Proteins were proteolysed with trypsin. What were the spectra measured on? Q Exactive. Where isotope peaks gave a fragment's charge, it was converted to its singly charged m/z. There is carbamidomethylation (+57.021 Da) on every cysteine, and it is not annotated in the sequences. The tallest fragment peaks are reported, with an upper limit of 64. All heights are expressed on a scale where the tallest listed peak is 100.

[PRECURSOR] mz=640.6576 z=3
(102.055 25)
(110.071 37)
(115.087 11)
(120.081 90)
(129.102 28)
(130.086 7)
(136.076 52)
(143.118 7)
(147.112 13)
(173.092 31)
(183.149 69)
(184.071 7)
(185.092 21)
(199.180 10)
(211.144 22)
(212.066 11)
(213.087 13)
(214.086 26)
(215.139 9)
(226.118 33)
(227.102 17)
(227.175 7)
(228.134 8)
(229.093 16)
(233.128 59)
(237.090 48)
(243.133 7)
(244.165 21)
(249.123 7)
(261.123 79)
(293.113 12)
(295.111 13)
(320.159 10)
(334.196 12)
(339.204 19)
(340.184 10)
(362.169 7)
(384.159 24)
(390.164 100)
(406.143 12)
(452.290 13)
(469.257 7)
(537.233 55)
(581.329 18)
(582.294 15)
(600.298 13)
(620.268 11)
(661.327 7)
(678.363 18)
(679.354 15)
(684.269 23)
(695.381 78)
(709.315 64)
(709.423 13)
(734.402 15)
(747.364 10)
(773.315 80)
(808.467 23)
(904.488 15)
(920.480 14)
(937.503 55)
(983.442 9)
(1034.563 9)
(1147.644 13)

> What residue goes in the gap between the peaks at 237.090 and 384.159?
Gap 147.069: phenylalanine (F), residue mass 147.068.

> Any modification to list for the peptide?
Yes, it has oxidation on M15.

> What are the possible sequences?
NNKPQLLEPIPYEFM(ox)A
Probability correct: 0.99
Also possible: -

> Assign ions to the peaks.
* 102.055 = imm(E)
* 120.081 = imm(F)
* 136.076 = imm(Y)
* 173.092 = y2-CH4SO+
* 212.066 = b2-NH3+
* 229.093 = b2+
* 237.090 = y2+
* 320.159 = y3-CH4SO+
* 339.204 = int. PQL
* 340.184 = int. LEP
* 384.159 = y3+
* 390.164 = int. PYE
* 469.257 = b8++
* 537.233 = int. PYEF
* 581.329 = int. PQLLE
* 582.294 = b5+
* 600.298 = int. PIPYE
* 678.363 = b6-NH3+
* 684.269 = int. PYEFM(ox)
* 695.381 = b6+
* 709.315 = y6-CH4SO+
* 747.364 = int. PIPYEF
* 773.315 = y6+
* 808.467 = b7+
* 920.480 = b8-NH3+
* 937.503 = b8+
* 983.442 = y8+
* 1034.563 = b9+
* 1147.644 = b10+